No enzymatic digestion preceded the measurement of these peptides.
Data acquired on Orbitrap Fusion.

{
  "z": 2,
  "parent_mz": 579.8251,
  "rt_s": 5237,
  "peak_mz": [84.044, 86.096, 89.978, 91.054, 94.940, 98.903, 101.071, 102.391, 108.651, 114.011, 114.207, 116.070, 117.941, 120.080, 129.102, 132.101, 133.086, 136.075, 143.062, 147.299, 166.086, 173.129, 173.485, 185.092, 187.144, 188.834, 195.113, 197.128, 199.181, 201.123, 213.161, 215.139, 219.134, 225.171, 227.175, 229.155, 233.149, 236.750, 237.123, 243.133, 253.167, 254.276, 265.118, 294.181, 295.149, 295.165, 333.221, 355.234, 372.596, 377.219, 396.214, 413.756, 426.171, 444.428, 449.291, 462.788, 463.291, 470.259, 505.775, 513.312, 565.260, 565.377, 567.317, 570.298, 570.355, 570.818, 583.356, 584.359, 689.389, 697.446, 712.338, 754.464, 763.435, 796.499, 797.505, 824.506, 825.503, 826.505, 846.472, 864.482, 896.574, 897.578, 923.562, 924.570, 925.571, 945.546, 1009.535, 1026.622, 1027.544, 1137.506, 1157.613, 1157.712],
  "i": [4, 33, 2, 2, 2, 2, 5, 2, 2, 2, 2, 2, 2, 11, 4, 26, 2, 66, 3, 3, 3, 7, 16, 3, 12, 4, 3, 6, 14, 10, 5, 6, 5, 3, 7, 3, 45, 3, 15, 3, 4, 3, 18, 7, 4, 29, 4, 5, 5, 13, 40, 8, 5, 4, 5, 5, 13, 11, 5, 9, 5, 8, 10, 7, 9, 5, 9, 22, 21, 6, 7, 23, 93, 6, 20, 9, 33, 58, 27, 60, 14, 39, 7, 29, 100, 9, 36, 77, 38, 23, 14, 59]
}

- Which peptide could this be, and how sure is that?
  LLQDPPVTYI
Conf.: 99%

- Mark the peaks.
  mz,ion
84.04,imm. Q-NH3
86.10,imm. L/I
101.07,imm. Q
132.10,y1
136.08,imm. Y
199.18,a2
227.18,b2
294.18,int PPV
295.17,y2
355.23,b3
396.21,y3
470.26,b4
567.32,b5
570.82,prec-H2O^2+
689.39,y6
763.44,b7
846.47,b8-H2O
864.48,b8
1009.54,b9-H2O
1027.54,b9

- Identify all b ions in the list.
  b2, b3, b4, b5, b7, b8 and b9.